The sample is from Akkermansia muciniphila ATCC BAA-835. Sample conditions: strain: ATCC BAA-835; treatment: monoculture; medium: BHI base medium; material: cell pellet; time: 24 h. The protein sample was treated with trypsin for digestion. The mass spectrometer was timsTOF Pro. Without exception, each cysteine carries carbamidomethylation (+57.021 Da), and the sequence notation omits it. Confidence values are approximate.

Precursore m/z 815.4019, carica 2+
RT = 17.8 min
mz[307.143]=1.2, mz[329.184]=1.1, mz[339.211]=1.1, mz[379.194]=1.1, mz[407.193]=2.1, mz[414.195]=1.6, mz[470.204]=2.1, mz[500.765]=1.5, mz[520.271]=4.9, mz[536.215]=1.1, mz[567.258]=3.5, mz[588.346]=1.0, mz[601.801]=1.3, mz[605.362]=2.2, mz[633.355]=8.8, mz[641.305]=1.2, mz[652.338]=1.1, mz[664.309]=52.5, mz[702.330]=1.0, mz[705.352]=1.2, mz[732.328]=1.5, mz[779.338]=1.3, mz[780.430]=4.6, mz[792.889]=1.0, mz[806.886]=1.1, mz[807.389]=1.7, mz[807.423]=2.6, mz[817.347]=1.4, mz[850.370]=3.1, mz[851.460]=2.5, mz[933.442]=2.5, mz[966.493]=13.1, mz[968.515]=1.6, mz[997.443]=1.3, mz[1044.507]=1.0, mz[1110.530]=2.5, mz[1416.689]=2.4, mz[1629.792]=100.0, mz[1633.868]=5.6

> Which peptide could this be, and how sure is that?
  KYDIIFADPPYCK (prob. 99%)

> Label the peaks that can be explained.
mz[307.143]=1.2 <y2>, mz[329.184]=1.1 <unassigned>, mz[339.211]=1.1 <unassigned>, mz[379.194]=1.1 <a3>, mz[407.193]=2.1 <b3>, mz[414.195]=1.6 <unassigned>, mz[470.204]=2.1 <y3>, mz[500.765]=1.5 <unassigned>, mz[520.271]=4.9 <b4>, mz[536.215]=1.1 <unassigned>, mz[567.258]=3.5 <y4>, mz[588.346]=1.0 <unassigned>, mz[601.801]=1.3 <unassigned>, mz[605.362]=2.2 <a5>, mz[633.355]=8.8 <b5>, mz[641.305]=1.2 <unassigned>, mz[652.338]=1.1 <unassigned>, mz[664.309]=52.5 <y5>, mz[702.330]=1.0 <unassigned>, mz[705.352]=1.2 <unassigned>, mz[732.328]=1.5 <unassigned>, mz[779.338]=1.3 <y6>, mz[780.430]=4.6 <b6>, mz[792.889]=1.0 <unassigned>, mz[806.886]=1.1 <p-NH3 2+>, mz[807.389]=1.7 <p-NH3 2+ 13C>, mz[807.423]=2.6 <unassigned>, mz[817.347]=1.4 <unassigned>, mz[850.370]=3.1 <y7>, mz[851.460]=2.5 <b7>, mz[933.442]=2.5 <unassigned>, mz[966.493]=13.1 <b8>, mz[968.515]=1.6 <unassigned>, mz[997.443]=1.3 <y8>, mz[1044.507]=1.0 <unassigned>, mz[1110.530]=2.5 <y9>, mz[1416.689]=2.4 <unassigned>, mz[1629.792]=100.0 <p>, mz[1633.868]=5.6 <unassigned>

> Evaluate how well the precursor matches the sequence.
m/z calculated: 815.4027. Resulting error: -1.0 ppm.